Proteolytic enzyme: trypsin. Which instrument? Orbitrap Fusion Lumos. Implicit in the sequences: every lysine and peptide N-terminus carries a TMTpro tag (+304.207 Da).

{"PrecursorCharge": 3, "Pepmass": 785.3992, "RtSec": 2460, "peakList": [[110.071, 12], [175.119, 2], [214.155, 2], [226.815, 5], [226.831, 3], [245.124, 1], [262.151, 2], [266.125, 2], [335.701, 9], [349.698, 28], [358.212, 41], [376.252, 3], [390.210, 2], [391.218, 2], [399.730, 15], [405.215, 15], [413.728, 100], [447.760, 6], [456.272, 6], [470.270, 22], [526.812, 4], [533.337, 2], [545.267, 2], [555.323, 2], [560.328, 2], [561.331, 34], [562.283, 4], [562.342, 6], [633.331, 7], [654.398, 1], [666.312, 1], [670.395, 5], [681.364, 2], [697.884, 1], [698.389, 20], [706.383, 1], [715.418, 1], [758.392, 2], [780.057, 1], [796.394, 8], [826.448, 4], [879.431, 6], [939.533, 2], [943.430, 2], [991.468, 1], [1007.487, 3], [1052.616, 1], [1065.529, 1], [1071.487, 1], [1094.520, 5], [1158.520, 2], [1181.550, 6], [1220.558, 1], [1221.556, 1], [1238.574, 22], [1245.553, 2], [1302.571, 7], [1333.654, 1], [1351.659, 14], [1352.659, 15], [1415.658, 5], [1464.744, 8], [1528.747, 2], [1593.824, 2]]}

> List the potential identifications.
AANHQIIGSSQM(ox)YATAQSR - near certain

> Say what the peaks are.
110.071: immonium H; 175.119: y1; 245.124: y2-NH3; 262.151: y2; 266.125: int. HQ; 349.698: b4++; 376.252: b1; 390.210: y3; 405.215: b5-NH3++; 413.728: b5++; 470.270: b6++; 526.812: b7++; 533.337: a3; 545.267: y5-NH3; 555.323: b8++; 561.331: b3; 633.331: y6; 670.395: a4; 681.364: b4-NH3; 698.389: b4; 706.383: b11++; 796.394: y7; 826.448: b5; 879.431: y8-CH4SO; 939.533: b6; 943.430: y8; 1007.487: y9-CH4SO; 1052.616: b7; 1071.487: y9; 1094.520: y10-CH4SO; 1158.520: y10; 1181.550: y11-CH4SO; 1238.574: y12-CH4SO; 1245.553: y11; 1302.571: y12; 1351.659: y13-CH4SO; 1352.659: y13-CH4SO M+1; 1415.658: y13; 1464.744: y14-CH4SO; 1528.747: y14

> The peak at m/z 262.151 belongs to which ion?
m/z 262.151 is due to y2, that is, the last 2 residues (SR), charge 1+.

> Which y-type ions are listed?
y1, y2, y3, y6, y7, y8, y9, y10, y11, y12, y13 and y14.

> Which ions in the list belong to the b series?
b1, b3, b4, b5, b6, b7, b8 and b11.